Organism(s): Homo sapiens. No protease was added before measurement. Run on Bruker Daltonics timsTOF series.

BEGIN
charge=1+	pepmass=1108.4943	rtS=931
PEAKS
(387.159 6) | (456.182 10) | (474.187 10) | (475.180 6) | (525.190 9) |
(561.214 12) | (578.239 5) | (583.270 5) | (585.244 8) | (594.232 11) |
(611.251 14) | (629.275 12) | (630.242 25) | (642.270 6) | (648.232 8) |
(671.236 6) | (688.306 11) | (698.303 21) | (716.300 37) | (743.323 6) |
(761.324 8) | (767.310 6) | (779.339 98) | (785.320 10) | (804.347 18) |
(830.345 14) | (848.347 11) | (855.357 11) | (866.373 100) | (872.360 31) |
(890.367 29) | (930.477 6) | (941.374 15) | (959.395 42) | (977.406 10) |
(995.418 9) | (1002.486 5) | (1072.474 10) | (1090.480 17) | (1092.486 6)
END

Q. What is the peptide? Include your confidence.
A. IESPDSSSSSL
Conf.: very strong, 99%

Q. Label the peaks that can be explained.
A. [(474.187, "int(PDSSS)"), (561.214, "int(PDSSSS)"), (611.251, "b6-H2O"), (629.275, "b6"), (688.306, "a7"), (698.303, "b7-H2O"), (716.300, "b7"), (761.324, "y8-H2O"), (779.339, "y8"), (785.320, "b8-H2O"), (848.347, "y9-H2O"), (866.373, "y9"), (872.360, "b9-H2O"), (890.367, "b9"), (959.395, "b10-H2O"), (977.406, "b10"), (995.418, "y10"), (1090.480, "precursor-H2O")]

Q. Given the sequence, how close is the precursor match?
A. The m/z should be 1108.5004 in theory, so the error is -5.5 ppm.

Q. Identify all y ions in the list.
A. y8, y9 and y10.